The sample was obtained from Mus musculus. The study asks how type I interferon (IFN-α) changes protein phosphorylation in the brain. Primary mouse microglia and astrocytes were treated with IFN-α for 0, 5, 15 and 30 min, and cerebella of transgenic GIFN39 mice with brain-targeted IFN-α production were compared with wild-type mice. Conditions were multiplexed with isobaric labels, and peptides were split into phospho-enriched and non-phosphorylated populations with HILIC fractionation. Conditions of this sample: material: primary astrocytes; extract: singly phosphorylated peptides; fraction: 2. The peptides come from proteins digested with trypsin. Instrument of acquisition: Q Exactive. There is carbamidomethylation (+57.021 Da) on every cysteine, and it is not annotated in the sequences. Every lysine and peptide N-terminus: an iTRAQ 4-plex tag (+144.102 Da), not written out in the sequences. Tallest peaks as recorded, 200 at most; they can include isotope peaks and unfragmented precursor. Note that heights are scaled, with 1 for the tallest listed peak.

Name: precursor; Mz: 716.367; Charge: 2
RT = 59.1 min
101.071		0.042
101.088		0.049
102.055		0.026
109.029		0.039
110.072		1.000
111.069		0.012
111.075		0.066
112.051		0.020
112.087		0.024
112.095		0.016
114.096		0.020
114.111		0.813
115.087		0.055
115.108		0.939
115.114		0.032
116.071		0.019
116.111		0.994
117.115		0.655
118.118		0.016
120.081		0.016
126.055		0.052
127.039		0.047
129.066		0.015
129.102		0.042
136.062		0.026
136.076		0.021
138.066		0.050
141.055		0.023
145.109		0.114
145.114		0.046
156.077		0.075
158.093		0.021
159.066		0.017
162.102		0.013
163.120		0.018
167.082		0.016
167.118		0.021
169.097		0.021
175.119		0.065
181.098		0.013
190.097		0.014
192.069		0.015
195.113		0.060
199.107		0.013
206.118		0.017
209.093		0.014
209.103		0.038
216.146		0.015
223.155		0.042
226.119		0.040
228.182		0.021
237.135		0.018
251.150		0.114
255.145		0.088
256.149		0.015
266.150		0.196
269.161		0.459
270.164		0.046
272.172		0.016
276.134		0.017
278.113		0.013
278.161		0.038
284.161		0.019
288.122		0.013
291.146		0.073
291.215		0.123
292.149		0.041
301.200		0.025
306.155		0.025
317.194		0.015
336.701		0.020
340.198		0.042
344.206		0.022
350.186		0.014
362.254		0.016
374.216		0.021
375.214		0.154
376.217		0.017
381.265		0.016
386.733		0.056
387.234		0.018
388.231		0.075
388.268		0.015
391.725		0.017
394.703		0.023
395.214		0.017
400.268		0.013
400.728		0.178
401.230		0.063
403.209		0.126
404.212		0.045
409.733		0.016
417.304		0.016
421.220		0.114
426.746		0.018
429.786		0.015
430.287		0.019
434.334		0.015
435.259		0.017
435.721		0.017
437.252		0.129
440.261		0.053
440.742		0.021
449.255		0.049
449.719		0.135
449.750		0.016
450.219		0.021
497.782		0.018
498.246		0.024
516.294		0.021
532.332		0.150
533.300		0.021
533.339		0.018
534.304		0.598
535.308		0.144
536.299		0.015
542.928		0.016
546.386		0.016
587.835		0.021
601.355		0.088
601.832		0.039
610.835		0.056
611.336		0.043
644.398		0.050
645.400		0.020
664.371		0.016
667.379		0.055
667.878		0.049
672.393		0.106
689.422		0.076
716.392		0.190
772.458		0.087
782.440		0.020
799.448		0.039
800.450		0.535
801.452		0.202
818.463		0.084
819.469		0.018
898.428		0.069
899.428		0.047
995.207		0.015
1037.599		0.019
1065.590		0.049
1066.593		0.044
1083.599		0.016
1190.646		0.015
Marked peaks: 269.161 = y2, 340.198 = y3, 437.252 = y4, 534.304 = y5, 417.304 = b1, 532.332 = b2, 898.428 = b5, 449.719 = b5^2, 498.246 = b6^2, 251.150 = y2-18, 601.355 = b3-98, 672.393 = b4-98, 800.450 = b5-98, 400.728 = b5-98^2, 449.255 = b6-98^2, 497.782 = b7-98^2, 1065.590 = b8-98, 533.300 = b8-98^2, 601.832 = b9-98^2, 667.379 = p-98^2, 167.118 = int(PP-28), 169.097 = int(PA), 195.113 = int(PP), 209.103 = int(AH), 226.119 = int(QP), 266.150 = int(PPA), 306.155 = int(PAH), 403.209 = int(PPAH), 101.071 = imm. Q, 110.072 = imm. H, 145.109 = cleaved tag, 114.111 = reporter, 115.108 = reporter, 115.114 = reporter, 116.111 = reporter, 117.115 = reporter, 111.075 = imm. H M+1, 118.118 = reporter M+1, 270.164 = y2 M+1, 401.230 = b5-98^2 M+1, 404.212 = int(PPAH) M+1, 450.219 = b5^2 M+1, 533.339 = b2 M+1, 535.308 = y5 M+1, 667.878 = p-98^2 M+1, 801.452 = b5-98 M+1, 899.428 = b5 M+1, 1066.593 = b8-98 M+1
Match: KDS[+79.9663]AQPPAHL
Conf.: 99%
Formula: C54[13C]6H99N16[15N]2O20P
Theoretical neutral mass: 1430.7163 Da
Intensity explained: 73%
Backbone bonds with an ion: 6 of 9
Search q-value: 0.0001
Source protein: Copper chaperone for superoxide dismutase (Ccs, Q9WU84)
Taxon: Mus musculus
Observed mass: 1430.719 Da